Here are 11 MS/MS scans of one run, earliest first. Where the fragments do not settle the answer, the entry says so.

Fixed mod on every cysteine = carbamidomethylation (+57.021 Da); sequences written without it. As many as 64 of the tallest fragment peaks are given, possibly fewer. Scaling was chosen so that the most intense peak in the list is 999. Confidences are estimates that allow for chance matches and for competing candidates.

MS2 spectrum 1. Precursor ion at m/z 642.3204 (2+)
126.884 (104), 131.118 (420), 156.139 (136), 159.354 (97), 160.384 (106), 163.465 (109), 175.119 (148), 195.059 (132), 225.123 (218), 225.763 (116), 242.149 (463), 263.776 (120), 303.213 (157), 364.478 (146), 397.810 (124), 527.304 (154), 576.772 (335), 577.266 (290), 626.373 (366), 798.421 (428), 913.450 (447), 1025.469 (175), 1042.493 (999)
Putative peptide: LQEDGDVSHKR (99%)
Peak labels: 1042.493 is y9, 242.149 is b2, 913.450 is y8, 798.421 is y7, 626.373 is y5, 576.772 is y10-H2O²⁺, 577.266 is y10-NH3²⁺, 225.123 is b2-NH3, 1025.469 is y9-NH3, 303.213 is y2, 527.304 is y4, 175.119 is y1

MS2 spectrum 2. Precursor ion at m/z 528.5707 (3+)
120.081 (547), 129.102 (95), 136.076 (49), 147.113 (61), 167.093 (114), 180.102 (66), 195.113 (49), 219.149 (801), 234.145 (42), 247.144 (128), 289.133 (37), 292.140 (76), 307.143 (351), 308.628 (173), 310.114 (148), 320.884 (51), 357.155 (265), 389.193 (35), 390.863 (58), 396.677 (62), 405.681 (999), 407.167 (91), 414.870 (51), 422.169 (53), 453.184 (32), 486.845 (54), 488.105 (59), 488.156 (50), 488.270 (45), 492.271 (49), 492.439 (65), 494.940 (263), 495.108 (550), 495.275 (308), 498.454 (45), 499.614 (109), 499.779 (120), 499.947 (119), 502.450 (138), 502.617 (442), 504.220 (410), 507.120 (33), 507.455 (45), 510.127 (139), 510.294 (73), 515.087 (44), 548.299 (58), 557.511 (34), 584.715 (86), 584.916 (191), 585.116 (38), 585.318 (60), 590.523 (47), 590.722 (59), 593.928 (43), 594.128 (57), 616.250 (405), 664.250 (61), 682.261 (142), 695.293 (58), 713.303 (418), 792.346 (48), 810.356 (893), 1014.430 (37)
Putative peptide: LM(+15.99)ATHGDSADATYSK (60%); alternatively something unlisted (40%)
Peak labels: 129.102 is y1-H2O, 147.113 is y1, 136.076 is immonium Y, 234.145 is y2, 1014.430 is y10

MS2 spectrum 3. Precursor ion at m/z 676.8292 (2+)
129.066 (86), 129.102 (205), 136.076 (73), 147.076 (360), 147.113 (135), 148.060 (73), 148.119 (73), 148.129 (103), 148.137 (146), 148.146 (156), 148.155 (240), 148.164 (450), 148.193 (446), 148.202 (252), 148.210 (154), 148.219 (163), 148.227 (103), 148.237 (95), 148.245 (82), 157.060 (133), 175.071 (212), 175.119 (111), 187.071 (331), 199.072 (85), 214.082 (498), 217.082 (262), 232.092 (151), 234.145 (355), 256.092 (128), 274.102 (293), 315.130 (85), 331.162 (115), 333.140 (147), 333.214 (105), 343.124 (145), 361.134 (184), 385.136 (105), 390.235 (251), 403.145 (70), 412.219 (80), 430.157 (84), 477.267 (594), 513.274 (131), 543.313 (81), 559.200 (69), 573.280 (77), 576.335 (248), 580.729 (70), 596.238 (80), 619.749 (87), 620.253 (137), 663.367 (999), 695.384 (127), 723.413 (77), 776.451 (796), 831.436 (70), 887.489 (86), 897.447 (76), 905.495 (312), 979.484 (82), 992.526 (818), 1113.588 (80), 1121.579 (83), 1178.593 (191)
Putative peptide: SSGESELSVSGVSK (99%)
Peak labels: 663.367 is y7, 992.526 is y10, 776.451 is y8, 477.267 is y5, 214.082 is b3-H2O, 147.076 is a2, 234.145 is y2, 187.071 is int(GE), 905.495 is y9, 274.102 is int(SGE), 217.082 is int(ES), 390.235 is y4, 576.335 is y6, 175.071 is b2, 129.102 is y1-H2O, 1178.593 is y12, 361.134 is b4, 232.092 is b3, 333.140 is a4, 343.124 is b4-H2O, 147.113 is y1, 157.060 is b2-H2O, 256.092 is int(SGE-H2O), 331.162 is int(SVSG), 333.214 is y3, 887.489 is y9-H2O, 199.072 is int(ES-H2O), 430.157 is b5-H2O, 403.145 is int(GESE), 559.200 is b6-H2O

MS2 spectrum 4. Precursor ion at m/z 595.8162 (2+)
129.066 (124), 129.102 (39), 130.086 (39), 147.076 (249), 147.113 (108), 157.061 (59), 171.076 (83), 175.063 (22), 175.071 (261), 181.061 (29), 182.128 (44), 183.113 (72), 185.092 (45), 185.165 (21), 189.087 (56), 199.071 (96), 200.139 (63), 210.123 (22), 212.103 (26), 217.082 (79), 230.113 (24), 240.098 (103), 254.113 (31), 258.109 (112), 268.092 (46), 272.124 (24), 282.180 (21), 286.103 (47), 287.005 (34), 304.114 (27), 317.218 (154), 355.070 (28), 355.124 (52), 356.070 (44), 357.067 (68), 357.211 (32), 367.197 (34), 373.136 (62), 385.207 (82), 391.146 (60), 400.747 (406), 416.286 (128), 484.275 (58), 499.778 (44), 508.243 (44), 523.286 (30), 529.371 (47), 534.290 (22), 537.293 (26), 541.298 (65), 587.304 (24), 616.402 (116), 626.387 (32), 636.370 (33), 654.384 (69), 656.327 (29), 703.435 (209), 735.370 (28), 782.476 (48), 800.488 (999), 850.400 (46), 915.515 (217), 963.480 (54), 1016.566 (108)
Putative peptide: SSTDPSSLVGIK (99%)
Peak labels: 800.488 is y8, 400.747 is y8²⁺, 175.071 is b2, 147.076 is a2, 915.515 is y9, 703.435 is y7, 317.218 is y3, 416.286 is y4, 616.402 is y6, 258.109 is b3-H2O, 147.113 is y1, 1016.566 is y10, 199.071 is int(TD-H2O), 171.076 is int(ST-H2O), 385.207 is int(PSSL), 217.082 is int(TD), 541.298 is int(PSSLVG), 373.136 is b4-H2O, 391.146 is b4, 157.061 is b2-H2O, 484.275 is int(PSSLV), 189.087 is int(ST), 782.476 is y8-H2O, 529.371 is y5, 286.103 is int(STD-H2O), 185.092 is int(PS), 499.778 is y10-H2O²⁺, 130.086 is y1-NH3, 129.102 is y1-H2O, 357.211 is int(SLVG), 254.113 is int(PSS-H2O), 304.114 is int(STD), 272.124 is int(PSS), 587.304 is precursor-NH3²⁺

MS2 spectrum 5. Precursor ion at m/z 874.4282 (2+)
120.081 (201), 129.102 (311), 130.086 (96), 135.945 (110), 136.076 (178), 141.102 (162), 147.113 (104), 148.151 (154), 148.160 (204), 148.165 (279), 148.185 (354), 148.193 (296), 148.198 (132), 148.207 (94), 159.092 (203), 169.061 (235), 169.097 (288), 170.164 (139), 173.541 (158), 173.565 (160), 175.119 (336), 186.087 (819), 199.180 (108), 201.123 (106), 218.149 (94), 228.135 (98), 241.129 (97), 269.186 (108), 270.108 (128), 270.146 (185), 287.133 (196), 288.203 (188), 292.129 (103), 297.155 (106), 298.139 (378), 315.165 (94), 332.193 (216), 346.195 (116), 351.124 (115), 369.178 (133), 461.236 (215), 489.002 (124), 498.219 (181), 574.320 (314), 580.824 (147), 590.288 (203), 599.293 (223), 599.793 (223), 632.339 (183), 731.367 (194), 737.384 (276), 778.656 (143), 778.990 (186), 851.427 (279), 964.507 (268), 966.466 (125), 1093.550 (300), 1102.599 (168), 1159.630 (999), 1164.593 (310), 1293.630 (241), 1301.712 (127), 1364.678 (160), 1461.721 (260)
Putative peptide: GQTPAEAELNYLENAK (99%)
Peak labels: 186.087 is b2, 298.139 is int(PAE), 574.320 is y5, 129.102 is y1-H2O, 1164.593 is y10, 1093.550 is y9, 851.427 is y7, 737.384 is y6, 964.507 is y8, 1461.721 is y13, 1293.630 is y11, 169.061 is b2-NH3, 332.193 is y3, 461.236 is y4, 287.133 is b3, 731.367 is y13²⁺, 270.146 is int(TPA), 498.219 is int(PAEAE), 136.076 is immonium Y, 1364.678 is y12, 369.178 is int(PAEA), 270.108 is b3-NH3, 201.123 is y2-NH3, 147.113 is y1, 130.086 is y1-NH3, 315.165 is y3-NH3, 218.149 is y2

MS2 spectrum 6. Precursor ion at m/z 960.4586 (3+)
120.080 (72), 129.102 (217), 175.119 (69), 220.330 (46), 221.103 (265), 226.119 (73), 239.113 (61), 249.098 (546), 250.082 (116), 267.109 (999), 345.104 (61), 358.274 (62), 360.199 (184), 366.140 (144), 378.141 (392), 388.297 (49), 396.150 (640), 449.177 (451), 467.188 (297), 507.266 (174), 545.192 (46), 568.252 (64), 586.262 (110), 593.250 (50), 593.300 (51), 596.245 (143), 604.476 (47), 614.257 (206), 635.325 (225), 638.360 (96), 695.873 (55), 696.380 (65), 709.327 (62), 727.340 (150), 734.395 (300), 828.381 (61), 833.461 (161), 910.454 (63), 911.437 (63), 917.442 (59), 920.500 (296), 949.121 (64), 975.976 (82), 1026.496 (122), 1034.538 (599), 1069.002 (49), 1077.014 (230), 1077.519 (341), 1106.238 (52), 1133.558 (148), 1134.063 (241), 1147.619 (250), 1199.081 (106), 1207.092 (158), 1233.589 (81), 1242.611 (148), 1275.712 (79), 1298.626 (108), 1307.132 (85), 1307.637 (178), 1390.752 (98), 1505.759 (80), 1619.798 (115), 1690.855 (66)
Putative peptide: EHEAFLTTMEANDDKINSVVQFANR (99%)
Peak labels: 267.109 is b2, 396.150 is b3, 1034.538 is y9, 249.098 is b2-H2O, 449.177 is b4-H2O, 378.141 is b3-H2O, 1077.519 is y19²⁺+i, 734.395 is y6, 467.188 is b4, 920.500 is y8, 1147.619 is y10, 1134.063 is y20²⁺+i, 1077.014 is y19²⁺, 635.325 is y5, 614.257 is b5, 360.199 is y3, 1307.637 is y23²⁺+i, 507.266 is y4, 833.461 is y7, 1207.092 is y21²⁺, 727.340 is b6, 1133.558 is y20²⁺, 1242.611 is y22²⁺, 596.245 is b5-H2O, 1026.496 is y18²⁺, 1619.798 is y14, 586.262 is b10-H2O²⁺, 1298.626 is y23-NH3²⁺, 1390.752 is y12, 638.360 is y11²⁺, 1307.132 is y23²⁺, 975.976 is y17²⁺, 1505.759 is y13, 1275.712 is y11, 120.080 is immonium F, 175.119 is y1, 1690.855 is y15, 696.380 is y12²⁺+i, 910.454 is y16²⁺, 709.327 is b6-H2O, 345.104 is int(NDD), 239.113 is a2, 828.381 is b7, 917.442 is y24³⁺, 695.873 is y12²⁺

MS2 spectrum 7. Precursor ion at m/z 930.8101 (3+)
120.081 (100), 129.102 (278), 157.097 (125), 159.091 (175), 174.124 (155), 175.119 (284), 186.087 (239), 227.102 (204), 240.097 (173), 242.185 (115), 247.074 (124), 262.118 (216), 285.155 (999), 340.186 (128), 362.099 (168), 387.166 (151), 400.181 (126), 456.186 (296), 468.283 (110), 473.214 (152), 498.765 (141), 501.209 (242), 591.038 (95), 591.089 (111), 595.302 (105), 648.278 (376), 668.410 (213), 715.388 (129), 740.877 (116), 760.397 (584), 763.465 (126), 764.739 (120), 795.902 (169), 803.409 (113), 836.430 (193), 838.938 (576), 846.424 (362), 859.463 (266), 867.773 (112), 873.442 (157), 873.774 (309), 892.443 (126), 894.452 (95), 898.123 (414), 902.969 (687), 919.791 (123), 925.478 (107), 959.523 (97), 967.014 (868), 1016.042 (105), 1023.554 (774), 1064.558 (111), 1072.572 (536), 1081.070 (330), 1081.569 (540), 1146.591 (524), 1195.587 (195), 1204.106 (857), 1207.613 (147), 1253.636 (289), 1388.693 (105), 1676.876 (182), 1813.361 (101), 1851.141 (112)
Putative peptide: VGQVDMDIKLTGQFIREQHCLFR (99%)
Peak labels: 285.155 is b3, 967.014 is y15²⁺, 1204.106 is y19²⁺, 1023.554 is y16²⁺, 902.969 is y14²⁺, 1081.569 is b10-H2O, 1146.591 is y18²⁺, 846.424 is y13²⁺, 1081.070 is y17²⁺, 1253.636 is y20²⁺, 175.119 is y1, 129.102 is a2, 186.087 is int(GQ), 1195.587 is y19-NH3²⁺, 795.902 is y12²⁺, 362.099 is int(DMD), 400.181 is int(GQVD), 157.097 is b2, 247.074 is int(DM), 242.185 is int(IK), 1388.693 is y10-NH3, 595.302 is y4, 120.081 is immonium F, 894.452 is y14-NH3²⁺

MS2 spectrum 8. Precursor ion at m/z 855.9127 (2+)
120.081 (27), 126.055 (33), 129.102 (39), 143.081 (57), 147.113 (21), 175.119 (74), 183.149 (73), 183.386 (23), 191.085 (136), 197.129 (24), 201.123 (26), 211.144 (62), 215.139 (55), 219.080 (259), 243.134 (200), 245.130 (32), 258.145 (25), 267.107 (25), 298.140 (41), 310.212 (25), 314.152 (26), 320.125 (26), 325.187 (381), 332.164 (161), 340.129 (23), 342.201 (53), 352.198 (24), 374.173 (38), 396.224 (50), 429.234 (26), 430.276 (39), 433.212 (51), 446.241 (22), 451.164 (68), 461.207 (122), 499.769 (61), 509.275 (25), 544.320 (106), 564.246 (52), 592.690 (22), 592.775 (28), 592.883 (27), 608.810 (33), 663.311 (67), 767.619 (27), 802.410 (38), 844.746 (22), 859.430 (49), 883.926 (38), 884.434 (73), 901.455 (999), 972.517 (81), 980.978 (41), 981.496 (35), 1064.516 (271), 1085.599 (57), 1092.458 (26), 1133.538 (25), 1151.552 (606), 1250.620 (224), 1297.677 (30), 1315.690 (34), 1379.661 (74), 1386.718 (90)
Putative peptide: SMLEVSYPMENGVVR (99%)
Peak labels: 901.455 is y8, 1151.552 is y10, 1064.516 is y9, 219.080 is b2, 1250.620 is y11, 243.134 is int(LE), 332.164 is b3, 191.085 is a2, 461.207 is b4, 544.320 is y5, 1379.661 is y12, 175.119 is y1, 884.434 is y8-NH3, 215.139 is int(LE-CO), 342.201 is int(LEV), 433.212 is a4, 430.276 is y4, 374.173 is int(MLE), 245.130 is int(ML), 429.234 is int(LEVS), 314.152 is b3-H2O, 1133.538 is y10-H2O

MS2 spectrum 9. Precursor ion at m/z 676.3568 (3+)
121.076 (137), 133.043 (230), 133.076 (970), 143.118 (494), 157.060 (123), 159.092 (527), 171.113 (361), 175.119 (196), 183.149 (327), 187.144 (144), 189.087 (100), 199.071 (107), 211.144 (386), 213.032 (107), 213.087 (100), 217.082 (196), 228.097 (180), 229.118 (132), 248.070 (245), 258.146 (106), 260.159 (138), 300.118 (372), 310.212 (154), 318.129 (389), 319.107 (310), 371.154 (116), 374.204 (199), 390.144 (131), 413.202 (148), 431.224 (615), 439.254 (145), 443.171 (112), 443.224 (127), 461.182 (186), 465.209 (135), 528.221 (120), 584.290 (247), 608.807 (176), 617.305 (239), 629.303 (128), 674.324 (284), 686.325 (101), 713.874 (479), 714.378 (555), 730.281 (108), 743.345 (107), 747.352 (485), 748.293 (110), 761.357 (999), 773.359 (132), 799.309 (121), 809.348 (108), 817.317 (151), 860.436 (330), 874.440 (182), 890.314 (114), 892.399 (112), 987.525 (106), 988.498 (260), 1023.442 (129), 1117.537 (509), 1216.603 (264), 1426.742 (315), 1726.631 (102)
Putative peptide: VASETLPLVEQLYNSHAR (99%)
Peak labels: 714.378 is y12²⁺+i, 1117.537 is y9, 143.118 is a2, 747.352 is y6, 713.874 is y12²⁺, 318.129 is int(SET), 300.118 is int(SET-H2O), 171.113 is b2, 860.436 is y7, 1426.742 is y12, 1216.603 is y10, 988.498 is y8, 584.290 is y5, 175.119 is y1, 608.807 is y10²⁺, 310.212 is int(PLV), 439.254 is int(PLVE), 258.146 is b3

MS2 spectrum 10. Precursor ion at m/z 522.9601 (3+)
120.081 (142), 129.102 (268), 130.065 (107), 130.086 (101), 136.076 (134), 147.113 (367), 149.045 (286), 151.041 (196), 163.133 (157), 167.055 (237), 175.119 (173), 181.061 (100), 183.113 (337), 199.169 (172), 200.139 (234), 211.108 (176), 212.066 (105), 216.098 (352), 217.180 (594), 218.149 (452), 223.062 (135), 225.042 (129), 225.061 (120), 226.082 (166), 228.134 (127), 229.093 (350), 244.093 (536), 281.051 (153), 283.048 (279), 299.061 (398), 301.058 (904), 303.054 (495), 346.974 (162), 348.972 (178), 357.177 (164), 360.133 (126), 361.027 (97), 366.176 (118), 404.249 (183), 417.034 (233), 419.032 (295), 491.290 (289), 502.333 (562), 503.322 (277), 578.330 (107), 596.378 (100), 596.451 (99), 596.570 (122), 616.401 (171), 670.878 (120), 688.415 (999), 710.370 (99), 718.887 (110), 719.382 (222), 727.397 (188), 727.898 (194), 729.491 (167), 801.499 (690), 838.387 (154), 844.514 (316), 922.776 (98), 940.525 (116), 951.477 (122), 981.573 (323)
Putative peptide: LNNMLHDLIVSVAK (99%)
Peak labels: 218.149 is y2, 147.113 is y1, 981.573 is y9, 844.514 is y8, 491.290 is y9²⁺, 503.322 is y5, 129.102 is y1-H2O, 200.139 is a2, 727.898 is y13²⁺+i, 727.397 is y13²⁺, 404.249 is y4, 211.108 is b2-NH3, 616.401 is y6, 729.491 is y7, 838.387 is b7, 228.134 is b2, 360.133 is int(NNM), 951.477 is b8, 366.176 is int(LHD), 718.887 is y13-NH3²⁺, 130.086 is y1-NH3

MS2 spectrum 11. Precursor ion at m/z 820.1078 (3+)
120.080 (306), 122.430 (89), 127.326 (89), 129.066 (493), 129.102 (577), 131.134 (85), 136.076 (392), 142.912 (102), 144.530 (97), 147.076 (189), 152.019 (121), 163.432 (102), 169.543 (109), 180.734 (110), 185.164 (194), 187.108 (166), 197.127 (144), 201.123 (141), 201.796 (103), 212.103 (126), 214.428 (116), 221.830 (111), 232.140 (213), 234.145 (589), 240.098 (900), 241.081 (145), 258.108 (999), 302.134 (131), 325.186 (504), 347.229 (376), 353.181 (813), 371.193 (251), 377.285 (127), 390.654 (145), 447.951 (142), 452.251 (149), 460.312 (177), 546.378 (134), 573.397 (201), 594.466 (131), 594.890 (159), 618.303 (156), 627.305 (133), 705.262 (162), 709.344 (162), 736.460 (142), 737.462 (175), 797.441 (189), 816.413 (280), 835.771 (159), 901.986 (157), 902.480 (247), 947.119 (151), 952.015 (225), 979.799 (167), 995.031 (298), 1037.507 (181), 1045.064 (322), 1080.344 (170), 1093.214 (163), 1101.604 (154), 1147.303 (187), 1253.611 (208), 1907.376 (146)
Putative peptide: EQIVSVDDIGHDLTTVYLLISK (90%)
Peak labels: 258.108 is b2, 240.098 is b2-H2O, 353.181 is b3-H2O, 234.145 is y2, 129.102 is y1-H2O, 136.076 is immonium Y, 347.229 is y3, 995.031 is y18²⁺, 371.193 is b3, 902.480 is y16²⁺+i, 573.397 is y5, 460.312 is y4, 901.986 is y16²⁺, 452.251 is b4-H2O, 241.081 is b2-NH3, 736.460 is y6, 302.134 is int(SVD)

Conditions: Protein cleavage by trypsin. Data were collected on Orbitrap Fusion.